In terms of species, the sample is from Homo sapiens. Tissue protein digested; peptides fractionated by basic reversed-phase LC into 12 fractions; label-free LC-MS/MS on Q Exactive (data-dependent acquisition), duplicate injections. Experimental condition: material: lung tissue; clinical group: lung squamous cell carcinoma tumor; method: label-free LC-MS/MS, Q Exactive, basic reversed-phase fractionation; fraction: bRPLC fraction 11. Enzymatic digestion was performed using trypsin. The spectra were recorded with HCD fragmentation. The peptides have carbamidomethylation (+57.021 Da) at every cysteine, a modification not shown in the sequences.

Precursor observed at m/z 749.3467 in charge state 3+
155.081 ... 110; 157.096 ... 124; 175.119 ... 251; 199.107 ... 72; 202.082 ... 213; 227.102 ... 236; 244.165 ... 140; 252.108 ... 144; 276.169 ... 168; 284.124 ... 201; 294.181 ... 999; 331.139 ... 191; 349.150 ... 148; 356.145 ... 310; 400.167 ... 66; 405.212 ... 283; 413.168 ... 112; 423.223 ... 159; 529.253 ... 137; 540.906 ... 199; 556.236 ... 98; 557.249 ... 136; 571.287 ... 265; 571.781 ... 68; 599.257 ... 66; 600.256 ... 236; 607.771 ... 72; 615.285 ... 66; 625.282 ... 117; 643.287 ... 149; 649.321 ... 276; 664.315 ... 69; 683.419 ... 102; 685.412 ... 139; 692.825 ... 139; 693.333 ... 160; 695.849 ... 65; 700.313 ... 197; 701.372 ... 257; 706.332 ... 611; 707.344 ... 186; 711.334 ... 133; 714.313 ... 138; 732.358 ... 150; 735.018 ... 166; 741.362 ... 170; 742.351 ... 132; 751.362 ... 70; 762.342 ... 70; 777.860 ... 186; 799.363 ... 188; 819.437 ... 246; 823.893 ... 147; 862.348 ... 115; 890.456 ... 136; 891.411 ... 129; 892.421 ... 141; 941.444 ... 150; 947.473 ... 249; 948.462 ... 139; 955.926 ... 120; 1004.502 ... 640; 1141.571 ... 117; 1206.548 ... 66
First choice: [+43.0058]-ASFNHFDKDHGGALGPEEFK - near certain, 99%
Chemical formula: C100H140N28O32 | Share of listed intensity explained: 63% | Backbone bonds with an ion: 15 of 19 | Source protein: Alpha-actinin-4 (ACTN4, O43707) | Measured neutral mass: 2245.018 Da | Residues whose order the peaks leave open: F6-D7, K8-D9, P16-E17, F19-K20
Assignments:
m/z 294.181: y2
m/z 423.223: y3
m/z 649.321: y5
m/z 706.332: y6
m/z 819.437: y7
m/z 890.456: y8
m/z 947.473: y9
m/z 1004.502: y10
m/z 1141.571: y11
m/z 571.287: y11++
m/z 823.893: y15++
m/z 892.421: y16++
m/z 711.334: y19+++
m/z 202.082: b2
m/z 349.150: b3
m/z 600.256: b5
m/z 862.348: b7
m/z 714.313: b13++
m/z 799.363: b15++
m/z 276.169: y2-H2O
m/z 405.212: y3-H2O
m/z 741.362: y14-H2O++
m/z 331.139: b3-H2O
m/z 762.342: b14-NH3++
m/z 155.081: internal GP
m/z 199.107: internal PE-CO
m/z 227.102: internal PE
m/z 252.108: internal NH
m/z 284.124: internal GPE
m/z 356.145: internal PEE
m/z 413.168: internal GPEE